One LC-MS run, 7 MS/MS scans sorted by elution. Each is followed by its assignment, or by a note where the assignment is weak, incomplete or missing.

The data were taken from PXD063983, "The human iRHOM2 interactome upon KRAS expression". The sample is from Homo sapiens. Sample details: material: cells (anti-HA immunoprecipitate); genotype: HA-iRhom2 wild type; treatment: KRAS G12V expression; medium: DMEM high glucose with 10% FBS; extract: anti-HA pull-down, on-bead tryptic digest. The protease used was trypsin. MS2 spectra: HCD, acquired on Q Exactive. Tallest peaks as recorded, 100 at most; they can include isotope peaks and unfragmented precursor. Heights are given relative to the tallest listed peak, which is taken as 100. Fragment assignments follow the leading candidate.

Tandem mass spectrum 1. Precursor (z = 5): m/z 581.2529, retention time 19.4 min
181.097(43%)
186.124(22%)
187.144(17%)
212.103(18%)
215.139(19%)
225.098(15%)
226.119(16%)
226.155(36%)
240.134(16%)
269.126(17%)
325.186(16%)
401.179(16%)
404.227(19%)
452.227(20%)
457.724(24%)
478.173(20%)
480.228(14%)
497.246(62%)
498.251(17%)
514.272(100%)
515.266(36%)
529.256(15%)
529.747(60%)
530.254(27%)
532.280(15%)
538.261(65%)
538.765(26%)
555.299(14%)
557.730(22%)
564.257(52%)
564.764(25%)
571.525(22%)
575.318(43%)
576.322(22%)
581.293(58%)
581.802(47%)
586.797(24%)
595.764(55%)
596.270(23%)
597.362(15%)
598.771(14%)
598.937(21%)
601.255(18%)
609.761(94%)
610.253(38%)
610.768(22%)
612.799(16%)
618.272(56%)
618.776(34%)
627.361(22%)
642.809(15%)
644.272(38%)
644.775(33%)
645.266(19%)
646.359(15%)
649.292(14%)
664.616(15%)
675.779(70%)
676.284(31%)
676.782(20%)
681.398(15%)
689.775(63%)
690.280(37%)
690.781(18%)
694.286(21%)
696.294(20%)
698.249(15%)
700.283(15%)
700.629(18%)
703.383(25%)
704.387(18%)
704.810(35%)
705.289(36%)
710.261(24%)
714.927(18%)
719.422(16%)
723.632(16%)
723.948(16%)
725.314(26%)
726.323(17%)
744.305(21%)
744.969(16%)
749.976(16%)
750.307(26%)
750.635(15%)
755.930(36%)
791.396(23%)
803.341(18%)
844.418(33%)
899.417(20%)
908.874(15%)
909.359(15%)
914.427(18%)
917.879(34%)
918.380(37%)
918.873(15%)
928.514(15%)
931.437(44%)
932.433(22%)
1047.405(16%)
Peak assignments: nothing assigned
Top candidate: not identified

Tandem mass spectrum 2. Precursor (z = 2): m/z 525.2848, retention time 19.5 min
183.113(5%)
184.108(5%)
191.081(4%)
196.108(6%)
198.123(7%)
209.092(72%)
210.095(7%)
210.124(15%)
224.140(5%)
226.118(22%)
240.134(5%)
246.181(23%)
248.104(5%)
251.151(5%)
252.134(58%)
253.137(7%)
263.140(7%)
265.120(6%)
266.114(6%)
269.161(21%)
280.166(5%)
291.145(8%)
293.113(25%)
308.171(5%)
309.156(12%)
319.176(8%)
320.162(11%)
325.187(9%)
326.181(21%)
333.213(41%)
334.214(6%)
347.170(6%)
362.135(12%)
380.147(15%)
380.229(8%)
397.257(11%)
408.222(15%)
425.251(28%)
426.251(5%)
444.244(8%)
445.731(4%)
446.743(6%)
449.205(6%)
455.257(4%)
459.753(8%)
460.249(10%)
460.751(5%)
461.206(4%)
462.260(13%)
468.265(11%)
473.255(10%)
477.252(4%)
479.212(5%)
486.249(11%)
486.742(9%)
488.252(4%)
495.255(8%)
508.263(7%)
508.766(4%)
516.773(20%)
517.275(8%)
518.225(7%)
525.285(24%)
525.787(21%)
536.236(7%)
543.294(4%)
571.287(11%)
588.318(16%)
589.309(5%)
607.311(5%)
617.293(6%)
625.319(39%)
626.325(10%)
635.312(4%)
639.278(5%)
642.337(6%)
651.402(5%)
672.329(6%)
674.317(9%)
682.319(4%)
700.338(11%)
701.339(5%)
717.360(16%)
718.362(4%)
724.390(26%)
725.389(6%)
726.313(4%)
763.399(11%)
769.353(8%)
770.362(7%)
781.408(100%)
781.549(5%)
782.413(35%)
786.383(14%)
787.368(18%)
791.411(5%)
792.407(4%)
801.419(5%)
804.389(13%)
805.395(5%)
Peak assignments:
mz,ion
246.181,y2
251.151,b2-H2O
252.134,b2-NH3
253.137,b2-NH3 isotope
263.140,internal VY
265.120,internal YE-CO
269.161,b2
293.113,internal YE
308.171,b3-H2O
309.156,b3-NH3
320.162,internal GVY
326.181,b3
333.213,y3
334.214,y3 isotope
362.135,internal YES-H2O
380.147,internal YES
397.257,a4
408.222,b4-NH3
425.251,b4
426.251,b4 isotope
444.244,y4-H2O
446.743,y8-NH3^2
449.205,internal GVYE
455.257,y8^2
462.260,y4
479.212,internal VYES
516.773,precursor-NH3^2
517.275,precursor-NH3^2 isotope
525.285,precursor^2
525.787,precursor^2 isotope
571.287,b5-NH3
588.318,b5
607.311,y5-H2O
625.319,y5
626.325,y5 isotope
700.338,b6-NH3
701.339,b6-NH3 isotope
717.360,b6
718.362,b6 isotope
724.390,y6
725.389,y6 isotope
763.399,y7-H2O
781.408,y7
782.413,y7 isotope
786.383,b7-H2O
787.368,b7-NH3
804.389,b7
805.395,b7 isotope
Top candidate: [Delta:H(2)C(2)]-NKGVYESVK, probability 0.90

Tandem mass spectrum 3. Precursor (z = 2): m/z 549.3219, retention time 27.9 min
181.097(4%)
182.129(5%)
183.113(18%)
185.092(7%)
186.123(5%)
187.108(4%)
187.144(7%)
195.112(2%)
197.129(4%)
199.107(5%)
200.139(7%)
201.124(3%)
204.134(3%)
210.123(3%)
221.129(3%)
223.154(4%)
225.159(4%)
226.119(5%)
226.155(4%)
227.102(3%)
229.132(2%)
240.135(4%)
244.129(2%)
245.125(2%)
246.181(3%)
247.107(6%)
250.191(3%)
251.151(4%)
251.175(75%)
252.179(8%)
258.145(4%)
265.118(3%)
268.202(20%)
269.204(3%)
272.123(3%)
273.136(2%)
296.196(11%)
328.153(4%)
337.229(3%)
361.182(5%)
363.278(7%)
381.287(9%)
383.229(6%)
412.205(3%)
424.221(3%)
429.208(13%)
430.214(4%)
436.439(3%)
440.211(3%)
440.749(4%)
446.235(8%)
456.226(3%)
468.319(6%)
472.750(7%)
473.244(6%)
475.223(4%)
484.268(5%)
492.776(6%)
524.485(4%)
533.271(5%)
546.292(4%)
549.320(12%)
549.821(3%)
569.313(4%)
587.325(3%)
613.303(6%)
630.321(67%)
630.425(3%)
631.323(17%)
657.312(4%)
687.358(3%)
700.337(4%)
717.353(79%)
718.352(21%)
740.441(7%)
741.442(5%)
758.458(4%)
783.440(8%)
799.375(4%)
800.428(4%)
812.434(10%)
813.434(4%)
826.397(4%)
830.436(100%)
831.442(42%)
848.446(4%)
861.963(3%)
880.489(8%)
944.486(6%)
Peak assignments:
mz,ion
183.113,internal LS-H2O
185.092,internal SP
201.124,internal LS
245.125,y2-NH3
250.191,b2-H2O
251.175,b2-NH3
252.179,b2-NH3 isotope
268.202,b2
269.204,b2 isotope
272.123,internal SPS
363.278,b3-H2O
381.287,b3
429.208,y4-NH3
430.214,y4-NH3 isotope
446.235,y4
468.319,b4
533.271,y5
549.320,precursor^2
549.821,precursor^2 isotope
630.321,y6
631.323,y6 isotope
717.353,y7
718.352,y7 isotope
812.434,y8-H2O
813.434,y8-H2O isotope
830.436,y8
831.442,y8 isotope
Top candidate: [Delta:H(2)C(2)]-LKLSPSPSSR, probability 0.55

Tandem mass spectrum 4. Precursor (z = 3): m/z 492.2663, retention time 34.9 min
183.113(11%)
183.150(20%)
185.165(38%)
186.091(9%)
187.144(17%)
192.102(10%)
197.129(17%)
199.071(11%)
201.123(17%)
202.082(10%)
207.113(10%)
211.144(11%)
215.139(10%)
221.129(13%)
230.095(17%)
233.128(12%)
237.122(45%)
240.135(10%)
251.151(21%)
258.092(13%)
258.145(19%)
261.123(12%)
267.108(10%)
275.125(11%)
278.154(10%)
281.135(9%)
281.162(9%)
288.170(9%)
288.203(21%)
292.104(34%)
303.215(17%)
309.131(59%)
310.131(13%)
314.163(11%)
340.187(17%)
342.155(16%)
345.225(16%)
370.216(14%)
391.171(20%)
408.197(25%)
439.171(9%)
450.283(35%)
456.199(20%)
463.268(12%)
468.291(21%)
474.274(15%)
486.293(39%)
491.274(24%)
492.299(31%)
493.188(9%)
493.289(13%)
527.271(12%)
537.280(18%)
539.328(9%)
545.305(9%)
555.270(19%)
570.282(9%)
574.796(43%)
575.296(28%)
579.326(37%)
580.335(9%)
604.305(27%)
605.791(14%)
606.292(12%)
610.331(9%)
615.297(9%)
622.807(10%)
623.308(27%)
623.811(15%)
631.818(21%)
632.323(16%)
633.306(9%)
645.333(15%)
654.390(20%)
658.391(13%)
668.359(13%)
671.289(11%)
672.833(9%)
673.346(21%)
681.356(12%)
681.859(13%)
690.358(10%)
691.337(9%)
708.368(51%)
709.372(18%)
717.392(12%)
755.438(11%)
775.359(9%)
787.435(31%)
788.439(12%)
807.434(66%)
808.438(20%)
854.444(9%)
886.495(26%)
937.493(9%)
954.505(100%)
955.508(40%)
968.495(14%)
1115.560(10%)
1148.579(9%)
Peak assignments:
mz,ion
185.165,a2
281.162,y4-H2O^2
303.215,y2
408.197,internal VNH[Carbamidomethyl]
450.283,y3
456.199,internal NH[Carbamidomethyl]F
555.270,internal VNH[Carbamidomethyl]F
574.796,y8^2
575.296,y8^2 isotope
579.326,y4
622.807,y9-H2O^2
623.308,y9-NH3^2
623.811,y9-NH3^2 isotope
631.818,y9^2
632.323,y9^2 isotope
668.359,b5
672.833,y10-NH3^2
681.356,y10^2
681.859,y10^2 isotope
690.358,y5-H2O
691.337,y5-NH3
708.368,y5
709.372,y5 isotope
807.434,y6
808.438,y6 isotope
954.505,y7
955.508,y7 isotope
1148.579,y8
Top candidate: LVNH[Carbamidomethyl]FVEEFKR, probability 0.90
Molecular formula: C68H103N19O18

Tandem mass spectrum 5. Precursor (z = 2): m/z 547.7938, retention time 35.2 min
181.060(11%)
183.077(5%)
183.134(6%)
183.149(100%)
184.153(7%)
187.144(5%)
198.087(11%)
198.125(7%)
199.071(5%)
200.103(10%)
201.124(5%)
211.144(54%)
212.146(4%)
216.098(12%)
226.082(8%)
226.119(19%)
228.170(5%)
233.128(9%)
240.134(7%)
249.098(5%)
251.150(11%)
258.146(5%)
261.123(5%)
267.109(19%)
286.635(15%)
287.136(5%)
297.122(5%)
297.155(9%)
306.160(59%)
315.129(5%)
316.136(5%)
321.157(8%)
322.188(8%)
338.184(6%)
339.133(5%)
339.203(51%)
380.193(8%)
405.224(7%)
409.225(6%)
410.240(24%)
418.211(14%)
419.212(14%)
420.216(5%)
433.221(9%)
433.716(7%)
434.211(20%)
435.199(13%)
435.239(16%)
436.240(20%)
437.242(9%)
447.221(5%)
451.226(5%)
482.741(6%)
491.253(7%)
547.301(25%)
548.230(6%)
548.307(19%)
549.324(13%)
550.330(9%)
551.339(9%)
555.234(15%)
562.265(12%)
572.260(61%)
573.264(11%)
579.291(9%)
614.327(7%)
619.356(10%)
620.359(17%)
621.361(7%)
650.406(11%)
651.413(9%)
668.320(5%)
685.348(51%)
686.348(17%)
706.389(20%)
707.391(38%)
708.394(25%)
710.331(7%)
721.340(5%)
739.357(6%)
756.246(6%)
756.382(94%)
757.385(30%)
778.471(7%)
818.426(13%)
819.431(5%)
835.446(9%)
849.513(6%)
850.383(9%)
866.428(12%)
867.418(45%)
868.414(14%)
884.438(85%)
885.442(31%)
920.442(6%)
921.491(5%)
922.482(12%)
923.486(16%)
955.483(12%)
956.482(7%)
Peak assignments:
mz,ion
183.149,a2
184.153,a2 isotope
200.103,internal AQ
211.144,b2
212.146,b2 isotope
249.098,internal HE-H2O
251.150,internal LH
267.109,internal HE
286.635,y4^2
287.136,y4^2 isotope
306.160,y2
322.188,internal ALH
339.203,b3
380.193,internal LHE
410.240,b4
433.716,y7-H2O^2
434.211,y7-NH3^2
435.199,y3
555.234,y4-NH3
572.260,y4
573.264,y4 isotope
668.320,y5-NH3
685.348,y5
686.348,y5 isotope
739.357,y6-NH3
756.382,y6
757.385,y6 isotope
866.428,y7-H2O
867.418,y7-NH3
868.414,y7-NH3 isotope
884.438,y7
885.442,y7 isotope
955.483,y8
956.482,y8 isotope
Top candidate: [Delta:H(2)C(2)]-LAQALHEMR, probability 0.85

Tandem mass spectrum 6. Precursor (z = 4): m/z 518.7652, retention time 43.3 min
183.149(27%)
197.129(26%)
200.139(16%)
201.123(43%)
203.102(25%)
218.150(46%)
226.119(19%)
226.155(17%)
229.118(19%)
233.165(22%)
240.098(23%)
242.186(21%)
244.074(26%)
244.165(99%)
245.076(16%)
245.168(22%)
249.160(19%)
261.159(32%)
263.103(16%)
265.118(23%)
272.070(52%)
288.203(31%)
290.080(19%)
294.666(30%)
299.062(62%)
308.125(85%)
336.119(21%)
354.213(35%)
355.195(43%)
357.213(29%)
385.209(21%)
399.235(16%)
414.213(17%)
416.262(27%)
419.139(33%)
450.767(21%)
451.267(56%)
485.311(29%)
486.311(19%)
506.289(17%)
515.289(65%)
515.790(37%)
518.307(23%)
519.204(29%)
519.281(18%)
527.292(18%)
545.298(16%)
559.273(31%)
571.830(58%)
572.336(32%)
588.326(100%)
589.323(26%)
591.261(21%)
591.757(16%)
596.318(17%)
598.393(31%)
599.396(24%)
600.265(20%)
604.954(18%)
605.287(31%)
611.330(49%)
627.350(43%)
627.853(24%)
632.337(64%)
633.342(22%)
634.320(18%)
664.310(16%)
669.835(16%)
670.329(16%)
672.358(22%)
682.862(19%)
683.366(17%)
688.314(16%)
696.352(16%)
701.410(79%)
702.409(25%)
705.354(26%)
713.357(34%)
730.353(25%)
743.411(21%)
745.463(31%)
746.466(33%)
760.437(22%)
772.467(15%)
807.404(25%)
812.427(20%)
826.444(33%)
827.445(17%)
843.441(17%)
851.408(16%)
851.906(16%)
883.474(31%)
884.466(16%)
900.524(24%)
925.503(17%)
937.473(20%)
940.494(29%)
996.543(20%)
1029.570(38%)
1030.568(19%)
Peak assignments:
mz,ion
242.186,b2
288.203,y2
399.235,y3-NH3
416.262,y3
527.292,y4-H2O
545.298,y4
591.261,b10-H2O^2
591.757,b10-H2O^2 isotope
600.265,b10^2
632.337,y5
633.342,y5 isotope
634.320,y10^2
669.835,y11^2
696.352,y12-H2O^2
705.354,y12^2
743.411,y6-NH3
760.437,y6
851.408,y14^2
851.906,y14^2 isotope
Top candidate: LKEYEAAVEQLKSEQIR with a calcium ion in place of two protons (+37.947 Da) (unlocalised), probability 0.40

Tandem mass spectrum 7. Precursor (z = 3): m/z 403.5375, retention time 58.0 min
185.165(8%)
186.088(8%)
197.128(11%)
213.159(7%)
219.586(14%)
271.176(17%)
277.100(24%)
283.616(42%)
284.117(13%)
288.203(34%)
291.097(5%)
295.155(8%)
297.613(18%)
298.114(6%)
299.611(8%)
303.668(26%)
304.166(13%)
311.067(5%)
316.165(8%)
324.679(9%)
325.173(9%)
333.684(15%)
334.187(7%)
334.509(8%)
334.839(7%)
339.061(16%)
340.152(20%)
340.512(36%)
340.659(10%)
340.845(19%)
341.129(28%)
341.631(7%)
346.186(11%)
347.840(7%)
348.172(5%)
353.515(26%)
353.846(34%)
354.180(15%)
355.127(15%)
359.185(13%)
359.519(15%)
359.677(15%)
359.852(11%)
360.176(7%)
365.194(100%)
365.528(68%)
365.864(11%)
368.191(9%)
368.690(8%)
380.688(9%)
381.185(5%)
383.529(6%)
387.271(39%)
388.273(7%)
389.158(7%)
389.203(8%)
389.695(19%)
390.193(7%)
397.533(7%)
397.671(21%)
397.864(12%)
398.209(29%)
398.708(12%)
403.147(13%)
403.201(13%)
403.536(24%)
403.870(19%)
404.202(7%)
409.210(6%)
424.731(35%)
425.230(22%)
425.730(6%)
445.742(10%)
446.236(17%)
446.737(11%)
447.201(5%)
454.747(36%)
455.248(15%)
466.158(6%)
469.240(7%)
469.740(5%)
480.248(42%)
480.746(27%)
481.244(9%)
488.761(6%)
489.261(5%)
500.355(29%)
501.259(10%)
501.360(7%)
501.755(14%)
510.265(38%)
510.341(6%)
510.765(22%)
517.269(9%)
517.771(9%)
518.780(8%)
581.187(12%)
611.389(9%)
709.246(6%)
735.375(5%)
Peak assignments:
mz,ion
271.176,y2-NH3
288.203,y2
346.186,y8^3
365.194,y9^3
365.528,y9^3 isotope
365.864,y9^3 2nd isotope
387.271,y3
388.273,y3 isotope
389.203,y6-H2O^2
389.695,y6-NH3^2
390.193,y6-NH3^2 isotope
397.533,precursor-H2O^3
397.864,precursor-NH3^3
398.209,y6^2
398.708,y6^2 isotope
403.536,precursor^3
403.870,precursor^3 isotope
404.202,precursor^3 2nd isotope
445.742,y7-H2O^2
446.236,y7-NH3^2
446.737,y7-NH3^2 isotope
454.747,y7^2
455.248,y7^2 isotope
466.158,internal GQIE[Cation:Ca]
500.355,y4
501.360,y4 isotope
510.265,y8-NH3^2
510.765,y8-NH3^2 isotope
581.187,b5
611.389,y5-NH3
709.246,b6
Top candidate: DGQIEQLVLR with a calcium ion in place of two protons (+37.947 Da); the site is not settled, probability 0.90